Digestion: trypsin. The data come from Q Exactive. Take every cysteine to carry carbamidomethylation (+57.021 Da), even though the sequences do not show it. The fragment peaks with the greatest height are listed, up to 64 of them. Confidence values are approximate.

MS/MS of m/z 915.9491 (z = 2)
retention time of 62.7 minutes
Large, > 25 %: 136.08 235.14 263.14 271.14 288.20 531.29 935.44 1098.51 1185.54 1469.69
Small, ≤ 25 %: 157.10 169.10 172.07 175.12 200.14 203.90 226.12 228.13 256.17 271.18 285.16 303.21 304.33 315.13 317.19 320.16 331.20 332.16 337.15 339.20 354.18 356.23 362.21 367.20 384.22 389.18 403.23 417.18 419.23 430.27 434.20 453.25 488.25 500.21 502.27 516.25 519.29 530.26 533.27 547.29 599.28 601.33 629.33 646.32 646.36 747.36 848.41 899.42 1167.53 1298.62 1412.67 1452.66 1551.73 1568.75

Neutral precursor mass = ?
Neutral mass: 1829.884 Da; formula: (m/z − 1.00728) × 2.

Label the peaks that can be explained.
175.12 is y1+ +R; 288.20 is y2+ +L; 403.23 is y3+ +D; 531.29 is y4+ +Q; 646.32 is y5+ +D; 747.36 is y6+ +T; 848.41 is y7+ +T; 935.44 is y8+ +S; 1098.51 is y9+ +Y; 1185.54 is y10+ +S; 1298.62 is y11+ +L; 1412.67 is y12+ +N; 1469.69 is y13+ +G; 1568.75 is y14+ +V; 263.14 is b2+ +VY; 362.21 is b3+ +V; 419.23 is b4+ +G; 533.27 is b5+ +N; 646.36 is b6+ +L; 271.18 is y2-NH3+; 1167.53 is y10-H2O+; 1452.66 is y13-NH3+; 1551.73 is y14-NH3+; 516.25 is b5-NH3+; 629.33 is b6-NH3+; 235.14 is a2+; 157.10 is VG internal; 172.07 is GN internal; 200.14 is NL-CO internal; 228.13 is NL internal; 271.14 is VGN internal; 285.16 is GNL internal; 320.16 is YVG internal; 384.22 is VGNL internal; 434.20 is YVGN internal; 136.08 is imm. Y

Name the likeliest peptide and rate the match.
VYVGNLSYSTTDQDLR
Reliability: very strong